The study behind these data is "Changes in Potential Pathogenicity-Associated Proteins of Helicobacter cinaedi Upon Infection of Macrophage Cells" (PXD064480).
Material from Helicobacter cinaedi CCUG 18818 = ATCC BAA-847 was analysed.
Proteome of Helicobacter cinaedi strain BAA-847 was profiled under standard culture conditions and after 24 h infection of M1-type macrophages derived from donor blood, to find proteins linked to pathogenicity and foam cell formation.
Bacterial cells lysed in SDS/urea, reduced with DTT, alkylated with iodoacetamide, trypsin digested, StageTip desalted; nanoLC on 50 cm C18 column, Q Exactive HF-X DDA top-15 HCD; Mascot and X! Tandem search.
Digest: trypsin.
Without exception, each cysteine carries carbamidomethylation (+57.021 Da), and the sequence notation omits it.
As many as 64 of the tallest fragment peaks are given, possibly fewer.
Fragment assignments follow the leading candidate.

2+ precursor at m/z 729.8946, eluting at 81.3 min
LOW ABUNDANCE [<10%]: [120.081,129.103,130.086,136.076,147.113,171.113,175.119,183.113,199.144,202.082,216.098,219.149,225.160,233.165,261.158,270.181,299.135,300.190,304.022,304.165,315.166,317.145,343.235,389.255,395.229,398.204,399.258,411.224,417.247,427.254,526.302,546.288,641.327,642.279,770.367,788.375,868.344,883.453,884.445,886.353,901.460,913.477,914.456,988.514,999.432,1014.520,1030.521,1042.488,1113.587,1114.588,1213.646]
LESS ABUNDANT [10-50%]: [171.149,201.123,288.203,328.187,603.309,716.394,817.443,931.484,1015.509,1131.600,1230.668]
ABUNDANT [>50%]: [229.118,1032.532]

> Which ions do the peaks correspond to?
mz,ion
171.113,internal LG
171.149,internal VV-CO
175.119,y1+
199.144,internal VV
201.123,a2+
216.098,internal TN
229.118,b2+
288.203,y2+
299.135,internal TNT-H2O
300.190,a3+
315.166,internal VTN
317.145,internal TNT
328.187,b3+
399.258,a4+
417.247,y3+
427.254,b4+
546.288,y4+
603.309,y5+
716.394,y6+
817.443,y7+
913.477,y8-H2O+
914.456,y8-NH3+
931.484,y8+
1014.520,y9-H2O+
1015.509,y9-NH3+
1032.532,y9+
1113.587,y10-H2O+
1131.600,y10+
1213.646,y11-NH3+
1230.668,y11+

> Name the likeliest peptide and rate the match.
VEVVTNTLGEEIR
Match confidence: 0.99
Other candidates: none